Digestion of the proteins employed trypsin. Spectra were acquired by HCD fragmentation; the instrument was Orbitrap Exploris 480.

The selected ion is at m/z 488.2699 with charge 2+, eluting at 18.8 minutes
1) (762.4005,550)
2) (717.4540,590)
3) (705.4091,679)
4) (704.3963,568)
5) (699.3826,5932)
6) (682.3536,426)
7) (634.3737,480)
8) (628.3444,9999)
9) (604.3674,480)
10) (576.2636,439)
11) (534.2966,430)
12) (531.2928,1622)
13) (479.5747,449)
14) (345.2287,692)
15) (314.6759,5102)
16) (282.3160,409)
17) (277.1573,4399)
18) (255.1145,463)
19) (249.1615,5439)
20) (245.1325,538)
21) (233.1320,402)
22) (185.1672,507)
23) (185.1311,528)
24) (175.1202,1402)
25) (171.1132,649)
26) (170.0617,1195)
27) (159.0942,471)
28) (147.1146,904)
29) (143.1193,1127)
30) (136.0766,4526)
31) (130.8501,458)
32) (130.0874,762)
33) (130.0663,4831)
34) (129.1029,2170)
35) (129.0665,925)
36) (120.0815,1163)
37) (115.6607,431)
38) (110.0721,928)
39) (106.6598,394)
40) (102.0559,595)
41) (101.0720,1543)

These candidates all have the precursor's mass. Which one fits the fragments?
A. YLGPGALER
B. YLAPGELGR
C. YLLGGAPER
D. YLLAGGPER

It's B: YLAPGELGR. Series b and y, matched ions: 3 for A, 7 for B, 3 for C and 3 for D.

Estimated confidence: firm, 99%
Assignments:
mz,ion
175.12,y1
345.23,y3
531.29,y5
628.34,y6
314.68,y6(2+)
699.38,y7
277.16,b2
682.35,y7-NH3
249.16,a2
143.12,internal LG-CO
171.11,internal LG
185.13,internal LA
102.06,imm. E
136.08,imm. Y